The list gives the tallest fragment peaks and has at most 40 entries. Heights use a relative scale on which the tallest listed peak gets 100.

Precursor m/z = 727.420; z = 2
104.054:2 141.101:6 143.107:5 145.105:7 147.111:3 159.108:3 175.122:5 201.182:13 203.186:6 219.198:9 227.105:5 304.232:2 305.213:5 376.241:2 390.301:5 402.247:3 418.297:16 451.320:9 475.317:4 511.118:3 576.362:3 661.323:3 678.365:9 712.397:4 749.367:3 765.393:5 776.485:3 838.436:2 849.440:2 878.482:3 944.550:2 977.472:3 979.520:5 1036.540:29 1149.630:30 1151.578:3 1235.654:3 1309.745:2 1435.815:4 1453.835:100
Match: [iTRAQ8plex]-LGTLSPAFSTR [0.99]
Modifications: an iTRAQ 8-plex tag on the N-terminus
Formula: C58[13C]7H108N17[15N]O19
Matched intensity: 59%
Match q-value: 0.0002
From protein: Staphylococcal nuclease domain-containing protein 1 (SND1, Q7KZF4)
Position in protein: 777-787
Peak identities:
175.122  y1
678.365  y6
765.393  y7
878.482  y8
979.520  y9
1036.540  y10
418.297  b1
475.317  b2
576.362  b3
776.485  b5
661.323  y6-NH3
390.301  a1
1453.835  p
305.213  cleaved tag

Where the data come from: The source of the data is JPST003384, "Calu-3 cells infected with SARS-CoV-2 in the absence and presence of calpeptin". The sample was prepared from Homo sapiens. Recorded for this sample: strain: Calu-3; material: cells. Protease used: trypsin. Recorded on TripleTOF 5600.